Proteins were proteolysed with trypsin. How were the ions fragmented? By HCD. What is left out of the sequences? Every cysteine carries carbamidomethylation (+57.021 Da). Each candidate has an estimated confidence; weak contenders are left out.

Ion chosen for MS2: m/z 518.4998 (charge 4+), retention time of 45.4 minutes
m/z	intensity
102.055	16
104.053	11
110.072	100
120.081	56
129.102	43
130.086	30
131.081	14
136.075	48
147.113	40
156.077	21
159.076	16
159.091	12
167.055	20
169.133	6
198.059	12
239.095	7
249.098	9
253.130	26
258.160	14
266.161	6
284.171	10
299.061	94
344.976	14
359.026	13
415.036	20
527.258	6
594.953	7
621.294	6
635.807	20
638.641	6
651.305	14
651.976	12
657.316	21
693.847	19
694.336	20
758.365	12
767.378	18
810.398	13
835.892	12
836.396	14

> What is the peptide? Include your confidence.
TGNQHFGYLYGRYTEHK, 0.99

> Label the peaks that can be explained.
102.055 (imm(E)), 110.072 (imm(H)), 120.081 (imm(F)), 129.102 (y1-H2O), 130.086 (y1-NH3), 131.081 (a2), 136.075 (imm(Y)), 147.113 (y1), 159.076 (b2), 266.161 (y2-H2O), 284.171 (y2), 527.258 (y8++), 657.316 (y16+++), 693.847 (y11++), 758.365 (y12-H2O++), 767.378 (y12++)

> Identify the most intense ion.
That's imm(H) at m/z 110.072, in other words the immonium ion of histidine.

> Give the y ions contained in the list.
y1, y2, y8, y11, y12 and y16.

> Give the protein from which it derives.
Nuclear protein localization protein 4 homolog (NPLOC4, Q8TAT6), residues 244 to 260.

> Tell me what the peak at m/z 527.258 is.
The m/z 527.258 peak is y8++, meaning the last 8 residues (YGRYTEHK), charge 2+.